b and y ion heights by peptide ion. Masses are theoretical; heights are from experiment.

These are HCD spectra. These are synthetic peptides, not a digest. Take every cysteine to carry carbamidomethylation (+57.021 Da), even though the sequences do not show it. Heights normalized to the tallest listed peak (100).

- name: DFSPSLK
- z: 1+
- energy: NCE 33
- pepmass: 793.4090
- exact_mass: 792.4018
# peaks
147.113/10 (y1)
260.197/18 (y2)
263.103/17 (b2)
347.229/10 (y3)
350.135/16 (b3)
444.282/100 (y4)
447.187/4 (b4)
531.314/24 (y5)
534.219/6 (b5)
647.304/3 (b6)
678.382/14 (y6)

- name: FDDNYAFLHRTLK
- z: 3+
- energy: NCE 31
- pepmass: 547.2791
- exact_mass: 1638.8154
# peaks
147.113/9 (y1)
260.197/4 (y2)
263.103/22 (b2)
327.706/5 (y5^2)
361.245/6 (y3)
378.130/5 (b3)
384.248/6 (y6^2)
457.782/10 (y7^2)
492.173/1 (b4)
493.301/16 (y8^2)
517.346/15 (y4)
574.832/19 (y9^2)
631.854/24 (y10^2)
654.405/41 (y5)
655.236/1 (b5)
689.367/58 (y11^2)
726.273/4 (b6)
746.881/100 (y12^2)
767.489/27 (y6)
914.557/31 (y7)
985.594/24 (y8)
1148.657/3 (y9)

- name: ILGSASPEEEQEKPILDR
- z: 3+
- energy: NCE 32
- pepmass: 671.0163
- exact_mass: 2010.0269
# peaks
175.119/28 (y1)
227.175/38 (b2)
284.197/7 (b3)
290.146/6 (y2)
371.229/3 (b4)
403.230/10 (y3)
516.314/2 (y4)
564.306/4 (y9^2)
613.367/59 (y5)
628.828/10 (y10^2)
693.349/7 (y11^2)
741.462/18 (y6)
741.875/100 (y12^2)
785.391/37 (y13^2)
820.910/17 (y14^2)
864.426/11 (y15^2)
884.436/17 (b9)
892.937/84 (y16^2)
949.479/15 (y17^2)
998.563/12 (y8)
1127.605/10 (y9)
1256.648/6 (y10)
1385.691/4 (y11)
1482.743/16 (y12)
1569.776/2 (y13)

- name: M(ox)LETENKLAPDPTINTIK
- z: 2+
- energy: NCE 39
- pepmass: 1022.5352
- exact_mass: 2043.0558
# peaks
147.113/37 (y1)
260.197/25 (y2)
261.127/67 (b2)
361.245/23 (y3)
390.169/53 (b3)
475.287/55 (y4)
491.217/11 (b4)
588.372/16 (y5)
689.419/3 (y6)
734.303/4 (b6)
786.472/100 (y7)
901.499/5 (y8)
975.482/9 (b8)
998.552/35 (y9)
1046.519/12 (b9)
1069.589/21 (y10)
1182.673/4 (y11)
1258.598/6 (b11)

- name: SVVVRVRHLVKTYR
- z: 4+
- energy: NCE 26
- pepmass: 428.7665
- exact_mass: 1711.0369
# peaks
175.119/5 (y1)
187.108/7 (b2)
220.119/3 (y3^2)
284.166/4 (y4^2)
338.182/6 (y2)
382.580/1 (b10^3)
425.279/3 (b11^3)
439.230/20 (y3)
458.772/1 (y7^2)
458.961/3 (b12^3)
467.291/8 (b8^2)
476.297/6 (y11^3)
509.319/100 (y12^3)
523.833/16 (b9^2)
542.342/16 (y13^3)
567.325/14 (y4)
573.367/17 (b10^2)
637.414/8 (b11^2)

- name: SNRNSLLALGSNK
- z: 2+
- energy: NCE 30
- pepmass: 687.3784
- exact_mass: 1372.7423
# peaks
147.113/34 (y1)
202.082/6 (b2)
261.156/44 (y2)
348.188/27 (y3)
358.183/7 (b3)
393.217/6 (b7^2)
405.209/88 (y4)
428.735/10 (b8^2)
472.226/8 (b4)
485.277/7 (b9^2)
518.293/50 (y5)
559.258/11 (b5)
586.841/5 (y11^2)
589.330/49 (y6)
614.326/5 (b12^2)
643.862/4 (y12^2)
672.342/33 (b6)
702.414/21 (y7)
785.426/70 (b7)
856.464/100 (b8)
902.531/6 (y9)
969.548/89 (b9)
1016.573/6 (y10)
1026.569/42 (b10)
1113.601/33 (b11)
1227.644/23 (b12)

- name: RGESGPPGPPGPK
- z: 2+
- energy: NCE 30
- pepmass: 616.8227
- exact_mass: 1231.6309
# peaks
147.113/11 (y1)
244.166/42 (y2)
292.643/10 (b6^2)
301.187/6 (y3)
341.169/2 (b7^2)
343.172/15 (b3)
369.680/24 (b8^2)
398.240/38 (y4)
418.206/15 (b9^2)
430.204/7 (b4)
466.733/6 (b10^2)
487.226/22 (b5)
495.293/43 (y5)
543.770/2 (b12^2)
552.314/10 (y6)
584.279/15 (b6)
649.367/12 (y7)
681.331/8 (b7)
738.353/100 (b8)
746.420/11 (y8)
803.441/6 (y9)
835.406/28 (b9)
890.473/16 (y10)
989.480/55 (b11)
1076.537/8 (y12)

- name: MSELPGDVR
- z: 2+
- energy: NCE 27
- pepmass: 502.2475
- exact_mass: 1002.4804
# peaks
175.119/1 (y1)
219.080/14 (b2)
272.148/9 (y5^2)
274.187/27 (y2)
328.690/2 (y6^2)
348.122/32 (b3)
446.236/3 (y4)
461.206/7 (b4)
543.289/100 (y5)
656.373/16 (y6)
785.415/19 (y7)
872.447/22 (y8)

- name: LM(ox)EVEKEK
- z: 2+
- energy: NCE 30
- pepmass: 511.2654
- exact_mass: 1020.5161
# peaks
147.113/11 (y1)
261.127/26 (b2)
276.155/9 (y2)
390.169/7 (b3)
404.250/9 (y3)
454.723/48 (y7^2)
489.238/6 (b4)
533.293/20 (y4)
632.361/22 (y5)
761.404/100 (y6)
908.439/23 (y7)

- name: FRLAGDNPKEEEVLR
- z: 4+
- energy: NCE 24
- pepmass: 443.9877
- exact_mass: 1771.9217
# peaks
144.605/2 (y2^2)
175.119/20 (y1)
194.139/7 (y3^2)
209.134/2 (b3^2)
244.653/4 (b4^2)
273.163/2 (b5^2)
288.203/100 (y2)
304.177/12 (b2)
330.677/18 (b6^2)
333.851/15 (b9^3)
371.868/2 (y9^3)
387.271/72 (y3)
387.703/8 (y6^2)
417.261/15 (b3)
436.225/5 (b8^2)
451.751/9 (y7^2)
488.298/19 (b4)
500.272/86 (b9^2)
516.314/19 (y4)
542.625/4 (y14^3)
545.319/18 (b5)
557.299/19 (y9^2)
564.793/14 (b10^2)
614.812/5 (y10^2)
629.315/50 (b11^2)
643.323/19 (y11^2)
645.357/9 (y5)
660.346/46 (b6)
678.841/3 (y12^2)
693.836/45 (b12^2)
743.370/1 (b13^2)
774.389/44 (b7)
871.442/2 (b8)
902.494/2 (y7)
999.537/2 (b9)

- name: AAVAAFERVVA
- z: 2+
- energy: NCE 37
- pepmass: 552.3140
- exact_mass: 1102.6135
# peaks
143.081/33 (b2)
189.123/8 (y2)
242.150/59 (b3)
313.187/18 (b4)
360.706/1 (y6^2)
384.224/3 (b5)
408.722/4 (b8^2)
444.293/13 (y4)
573.336/20 (y5)
720.404/55 (y6)
791.441/81 (y7)
816.436/15 (b8)
862.478/100 (y8)
915.505/12 (b9)
961.547/15 (y9)
1032.584/2 (y10)